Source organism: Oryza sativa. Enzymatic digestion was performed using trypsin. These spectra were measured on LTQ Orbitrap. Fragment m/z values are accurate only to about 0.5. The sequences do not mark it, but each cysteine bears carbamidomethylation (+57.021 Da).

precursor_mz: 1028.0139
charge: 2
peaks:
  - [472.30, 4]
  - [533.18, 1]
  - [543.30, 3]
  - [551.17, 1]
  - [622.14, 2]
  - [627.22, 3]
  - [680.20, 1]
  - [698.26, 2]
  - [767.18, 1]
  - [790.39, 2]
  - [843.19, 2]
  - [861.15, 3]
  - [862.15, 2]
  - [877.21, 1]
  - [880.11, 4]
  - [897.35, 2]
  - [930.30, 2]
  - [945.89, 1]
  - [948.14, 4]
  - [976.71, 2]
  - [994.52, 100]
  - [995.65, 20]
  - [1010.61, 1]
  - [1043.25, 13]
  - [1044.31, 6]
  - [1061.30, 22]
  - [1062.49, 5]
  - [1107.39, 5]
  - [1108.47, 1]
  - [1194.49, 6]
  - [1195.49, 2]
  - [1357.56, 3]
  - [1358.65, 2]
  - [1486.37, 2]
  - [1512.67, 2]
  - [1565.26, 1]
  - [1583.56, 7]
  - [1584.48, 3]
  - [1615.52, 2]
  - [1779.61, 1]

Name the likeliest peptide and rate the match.
APSLAEEYSLPPQEAPVEK - 99%

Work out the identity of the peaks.
y4	472.30
y5	543.30
b6-H2O	551.17
b7-H2O	680.20
b7	698.26
b8	861.15
b8 iso1	862.15
y8-NH3	880.11
y8	897.35
b9-H2O	930.30
b9	948.14
y9	994.52
y9 iso1	995.65
b10-H2O	1043.25
b10-H2O iso1	1044.31
b10	1061.30
b10 iso1	1062.49
y10	1107.39
y10 iso1	1108.47
y11	1194.49
y11 iso1	1195.49
y12	1357.56
y12 iso1	1358.65
b14	1512.67
b15	1583.56
b15 iso1	1584.48